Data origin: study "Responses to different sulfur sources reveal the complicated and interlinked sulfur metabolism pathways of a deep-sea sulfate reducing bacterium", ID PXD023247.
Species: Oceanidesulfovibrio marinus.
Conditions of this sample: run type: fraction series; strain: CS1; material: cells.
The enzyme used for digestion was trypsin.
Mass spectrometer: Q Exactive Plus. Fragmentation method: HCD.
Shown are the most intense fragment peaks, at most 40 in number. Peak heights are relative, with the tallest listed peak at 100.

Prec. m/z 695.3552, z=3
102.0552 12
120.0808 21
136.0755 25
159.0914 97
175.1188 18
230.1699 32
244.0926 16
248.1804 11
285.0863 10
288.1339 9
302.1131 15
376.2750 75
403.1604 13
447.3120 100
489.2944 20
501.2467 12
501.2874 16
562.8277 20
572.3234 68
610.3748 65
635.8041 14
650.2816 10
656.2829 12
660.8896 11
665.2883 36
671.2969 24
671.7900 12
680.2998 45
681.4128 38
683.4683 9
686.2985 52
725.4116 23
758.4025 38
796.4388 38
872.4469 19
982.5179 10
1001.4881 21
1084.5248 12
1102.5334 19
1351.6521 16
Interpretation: [TMT6plex]-AEAAWNETWDAYAK[TMT6plex]
Reliability: confident
Alternatives: none found
Error: +1.0 ppm; Cleavages seen: 11 of 13; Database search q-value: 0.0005; Precursor neutral mass: 2083.044 Da; Residues whose order the peaks leave open: A1-A3
Annotated peaks: 376.2750 = y1, 447.3120 = y2, 610.3748 = y3, 681.4128 = y4, 796.4388 = y5, 982.5179 = y6, 501.2874 = b3, 572.3234 = b4, 758.4025 = b5, 872.4469 = b6, 1001.4881 = b7, 1102.5334 = b8, 1084.5248 = b8-H2O, 244.0926 = internal-NE, 288.1339 = internal-TW, 302.1131 = internal-WD, 403.1604 = internal-TWD, 102.0552 = immonium E, 136.0755 = immonium Y, 159.0914 = immonium W, 230.1699 = intact tag